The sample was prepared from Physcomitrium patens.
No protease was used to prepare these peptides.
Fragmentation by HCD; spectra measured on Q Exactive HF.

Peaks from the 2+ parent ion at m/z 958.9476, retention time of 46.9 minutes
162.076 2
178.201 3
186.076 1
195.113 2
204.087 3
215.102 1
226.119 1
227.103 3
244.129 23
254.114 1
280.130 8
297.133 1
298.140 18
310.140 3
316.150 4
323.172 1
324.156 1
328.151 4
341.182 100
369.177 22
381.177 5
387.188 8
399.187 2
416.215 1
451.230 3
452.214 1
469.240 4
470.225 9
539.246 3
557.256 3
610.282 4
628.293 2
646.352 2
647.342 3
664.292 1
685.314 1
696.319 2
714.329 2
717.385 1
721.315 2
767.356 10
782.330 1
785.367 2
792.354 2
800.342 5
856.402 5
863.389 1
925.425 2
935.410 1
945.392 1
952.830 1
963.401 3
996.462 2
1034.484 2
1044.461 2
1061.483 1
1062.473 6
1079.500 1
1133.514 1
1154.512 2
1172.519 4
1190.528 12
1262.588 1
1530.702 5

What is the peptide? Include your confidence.
[Acetyl]-ATTAPETAASAGDYVQPPQ
Probability correct: 99%
Not ruled out: none close

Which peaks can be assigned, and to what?
195.11 [internal PP], 215.10 [b2], 226.12 [y2-H2O], 227.10 [y2-NH3], 244.13 [y2], 298.14 [b3-H2O], 310.14 [internal PET-H2O], 316.15 [b3], 323.17 [y3-H2O], 324.16 [y3-NH3], 328.15 [internal PET], 341.18 [y3], 369.18 [b4-H2O], 387.19 [b4], 399.19 [internal TAPE], 451.23 [y4-H2O], 452.21 [y4-NH3], 469.24 [y4], 470.23 [internal PETAA], 557.26 [internal PETAAS], 696.32 [b7-H2O], 714.33 [b7], 767.36 [b8-H2O], 785.37 [b8], 856.40 [b9], 925.43 [b10-H2O], 996.46 [b11-H2O], 1044.46 [y10-NH3], 1061.48 [y10], 1530.70 [y15]

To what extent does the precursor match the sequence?
Expected m/z 958.9473; deviation +0.4 ppm.

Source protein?
Uncharacterized protein (LOC112278541, A0A2K1IA93), residues 2 to 20.